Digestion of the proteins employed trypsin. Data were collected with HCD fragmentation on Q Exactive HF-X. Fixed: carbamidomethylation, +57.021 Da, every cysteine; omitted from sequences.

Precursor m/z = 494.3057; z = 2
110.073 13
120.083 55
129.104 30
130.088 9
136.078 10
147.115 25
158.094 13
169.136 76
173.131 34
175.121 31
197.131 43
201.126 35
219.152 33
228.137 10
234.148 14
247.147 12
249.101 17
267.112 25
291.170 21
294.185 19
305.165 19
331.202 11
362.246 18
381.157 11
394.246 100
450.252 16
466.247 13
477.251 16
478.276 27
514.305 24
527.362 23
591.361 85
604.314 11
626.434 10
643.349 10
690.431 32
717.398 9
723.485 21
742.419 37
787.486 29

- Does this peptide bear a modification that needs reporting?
  Yes, oxidation on M7.

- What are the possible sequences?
  1. LSPVLAM[+15.9949]IK [99%]

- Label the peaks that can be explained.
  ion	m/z
y1	147.115
y4	478.276
y5	591.361
y6	690.431
y7	787.486
y7++	394.246
b2	201.126
y1-H2O	129.104
y1-NH3	130.088
y5-CH4SO	527.362
y6-CH4SO	626.434
y7-CH4SO	723.485
y7-CH4SO++	362.246
a2	173.131

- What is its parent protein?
  Aldehyde-alcohol dehydrogenase (adhE, A0AAW9JXB7, Carnobacterium maltaromaticum), residues 352 to 360.